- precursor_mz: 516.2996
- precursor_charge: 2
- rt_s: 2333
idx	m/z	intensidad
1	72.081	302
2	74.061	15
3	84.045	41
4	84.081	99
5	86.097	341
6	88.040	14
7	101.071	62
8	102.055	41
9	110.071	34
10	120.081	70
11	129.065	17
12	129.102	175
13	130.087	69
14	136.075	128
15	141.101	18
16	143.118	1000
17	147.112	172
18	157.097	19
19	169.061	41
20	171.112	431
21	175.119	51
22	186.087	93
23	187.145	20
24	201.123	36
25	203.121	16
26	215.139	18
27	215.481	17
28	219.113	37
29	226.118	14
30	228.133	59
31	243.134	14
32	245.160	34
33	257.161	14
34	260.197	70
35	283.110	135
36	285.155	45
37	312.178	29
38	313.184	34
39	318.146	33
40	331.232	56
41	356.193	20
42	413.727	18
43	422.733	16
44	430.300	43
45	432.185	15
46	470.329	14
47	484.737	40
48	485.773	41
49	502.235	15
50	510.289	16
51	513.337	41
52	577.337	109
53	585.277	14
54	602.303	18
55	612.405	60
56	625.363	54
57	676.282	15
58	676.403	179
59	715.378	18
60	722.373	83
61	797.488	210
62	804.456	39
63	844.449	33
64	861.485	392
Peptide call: AVGQVM[+15.9949]VALK, probability 99%
Molecular formula: C45H82N12O13S | Share of listed intensity explained: 78% | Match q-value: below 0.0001 | Protein: H15 domain-containing protein (100121809, A0A7M7LMQ1) | Species: Nasonia vitripennis | Measured neutral mass: 1030.585 Da | Residues the ladder does not order: A1-V2
Interpreted peaks:
a2	143.12
b2	171.11
y8	861.49
L/I immonium	86.10
V immonium	72.08
y8-64	797.49
y6	676.40
y1-18	129.10
y1	147.11
y5	577.34
K-17 immonium	84.08
internal GQ	186.09
y2	260.20
y1-17	130.09
Q immonium	101.07
y6-64	612.41
b3	228.13
y3	331.23
internal VGQ	285.16
y4	430.30
y5-64	513.34
Q-17 immonium	84.05
y7	804.46
internal M[+15.9949]VA	318.15
y8-17	844.45
b4	356.19
internal VG	157.10
b6	602.30
y8-17^2	422.73

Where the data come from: Sampled organism(s): Nasonia vitripennis. The enzyme used for digestion was trypsin. Spectrometer: Q Exactive HF.